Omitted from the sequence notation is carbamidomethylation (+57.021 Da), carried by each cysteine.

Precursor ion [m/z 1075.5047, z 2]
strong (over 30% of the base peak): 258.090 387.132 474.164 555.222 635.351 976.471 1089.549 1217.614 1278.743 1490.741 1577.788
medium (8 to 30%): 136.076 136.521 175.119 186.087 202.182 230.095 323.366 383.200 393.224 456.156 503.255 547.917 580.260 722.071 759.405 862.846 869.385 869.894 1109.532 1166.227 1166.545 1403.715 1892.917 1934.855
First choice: PCESVSSSVQLPEDELFAR (confidence 99%)
Theoretical neutral mass: 2148.9997 Da
Precursor error: -2.3 ppm
Intensity explained: 66%
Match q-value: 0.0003
Measured neutral mass: 2148.995 Da
Stretches of unproven order: P1-C2, S8-V9, P12-D14, E15-L16, F17-A18
What each peak is: y(1) +R at 175.119; y(3) +FA at 393.224; y(5) +EL at 635.351; y(8) +PED at 976.471; y(9) +L at 1089.549; y(10) +Q at 1217.614; y(12) +SV at 1403.715; y(13) +S at 1490.741; y(14) +S at 1577.788; y(17) +ESV at 1892.917; b(2) +PC at 258.090; b(3) +E at 387.132; b(4) +S at 474.164; b(4)-H2O at 456.156; b(5)-H2O at 555.222; a(2) at 230.095

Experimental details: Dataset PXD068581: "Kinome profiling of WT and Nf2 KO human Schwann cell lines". Taxon: Homo sapiens. The sample: strain: hTERT ipn02.3 2lambda Schwann cell line; material: cultured Schwann cells; genotype: NF2 knockout; clone: NF2 knockout clone 3; medium: DMEM with 10% fetal bovine serum; extract: multiplexed kinase inhibitor bead (MIB) enrichment. Cleavage enzyme: trypsin. Spectra were recorded on Q Exactive HF using HCD fragmentation.